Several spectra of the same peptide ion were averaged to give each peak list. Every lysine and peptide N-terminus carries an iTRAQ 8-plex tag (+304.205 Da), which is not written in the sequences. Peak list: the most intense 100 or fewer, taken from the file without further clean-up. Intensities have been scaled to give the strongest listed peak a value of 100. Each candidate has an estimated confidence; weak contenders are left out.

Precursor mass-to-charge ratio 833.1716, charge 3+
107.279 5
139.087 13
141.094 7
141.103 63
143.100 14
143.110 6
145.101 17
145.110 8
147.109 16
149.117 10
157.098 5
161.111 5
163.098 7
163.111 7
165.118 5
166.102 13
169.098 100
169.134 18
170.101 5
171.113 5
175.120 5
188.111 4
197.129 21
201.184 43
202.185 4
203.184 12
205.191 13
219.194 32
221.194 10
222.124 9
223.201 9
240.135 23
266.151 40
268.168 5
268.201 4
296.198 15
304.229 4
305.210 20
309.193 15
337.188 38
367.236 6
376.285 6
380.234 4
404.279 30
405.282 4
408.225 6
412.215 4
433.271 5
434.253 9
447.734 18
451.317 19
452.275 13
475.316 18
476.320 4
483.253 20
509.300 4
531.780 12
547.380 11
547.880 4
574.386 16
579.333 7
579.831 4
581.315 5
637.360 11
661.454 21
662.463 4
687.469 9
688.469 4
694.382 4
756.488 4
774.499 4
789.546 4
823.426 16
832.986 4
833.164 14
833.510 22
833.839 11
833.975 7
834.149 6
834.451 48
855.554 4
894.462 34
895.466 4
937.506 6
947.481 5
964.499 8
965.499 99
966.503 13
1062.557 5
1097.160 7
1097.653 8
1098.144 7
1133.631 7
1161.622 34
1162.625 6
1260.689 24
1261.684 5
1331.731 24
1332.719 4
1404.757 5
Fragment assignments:
m/z 305.210: tag ion
m/z 376.285: a(1)
m/z 404.279: b(1)
m/z 405.282: b(1) isotope
m/z 451.317: y(1)
m/z 475.316: b(2)
m/z 476.320: b(2) isotope
m/z 547.380: y(4)^2
m/z 547.880: y(4)^2 isotope
m/z 574.386: b(3)
m/z 661.454: y(3)
m/z 662.463: y(3) isotope
m/z 687.469: b(4)
m/z 688.469: b(4) isotope
m/z 756.488: b(5)-H2O
m/z 774.499: b(5)
m/z 833.164: precursor^3
m/z 833.510: precursor^3 isotope
m/z 833.839: precursor^3 2nd isotope
m/z 855.554: b(6)-H2O
m/z 1404.757: b(11)
Proposed sequence: VAVLSVTEGEDKPLK (prob. 0.90)
Modified residues: only the fixed ones
Chemical formula: C91[13C]21H193N26[15N]3O33
Calculated monoisotopic mass: 2496.4931 Da
Taxon: Escherichia coli
Residues whose order the peaks leave open: V6-D11, P13-L14

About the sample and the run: Origin (species): Escherichia coli. Peptides were fragmented with HCD.